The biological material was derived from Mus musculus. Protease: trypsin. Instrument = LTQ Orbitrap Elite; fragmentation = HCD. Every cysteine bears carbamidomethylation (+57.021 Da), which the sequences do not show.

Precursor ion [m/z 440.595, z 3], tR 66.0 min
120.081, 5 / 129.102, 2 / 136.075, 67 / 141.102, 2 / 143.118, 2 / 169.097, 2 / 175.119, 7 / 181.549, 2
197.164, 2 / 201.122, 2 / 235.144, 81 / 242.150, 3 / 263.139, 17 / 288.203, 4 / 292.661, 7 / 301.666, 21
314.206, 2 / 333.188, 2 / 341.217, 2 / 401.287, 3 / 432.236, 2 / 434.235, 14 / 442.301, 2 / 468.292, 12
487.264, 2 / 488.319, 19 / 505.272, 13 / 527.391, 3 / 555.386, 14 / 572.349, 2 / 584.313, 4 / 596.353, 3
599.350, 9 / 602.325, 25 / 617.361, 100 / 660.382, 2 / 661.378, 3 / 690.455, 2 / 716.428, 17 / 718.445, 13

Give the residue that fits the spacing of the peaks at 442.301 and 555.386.
The distance between the peaks is 113.085, which fits the residue mass of leucine or isoleucine (L/I), 113.084.

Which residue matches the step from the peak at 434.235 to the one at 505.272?
A residue mass of 71.037, that of alanine (A), matches the observed gap of 71.037.

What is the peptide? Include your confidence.
KLSILYPATTGR
How sure: 0.99
Could also be: none close

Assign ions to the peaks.
175.119 -> y1 +R; 333.188 -> y3 +TG; 434.235 -> y4 +T; 505.272 -> y5 +A; 602.325 -> y6 +P; 301.666 -> y6++; 442.301 -> b4; 555.386 -> b5 +L; 718.445 -> b6 +Y; 487.264 -> y5-H2O; 584.313 -> y6-H2O; 292.661 -> y6-H2O++; 527.391 -> a5; 690.455 -> a6; 660.382 -> parent++; 314.206 -> internal LSI; 136.075 -> Imm-Y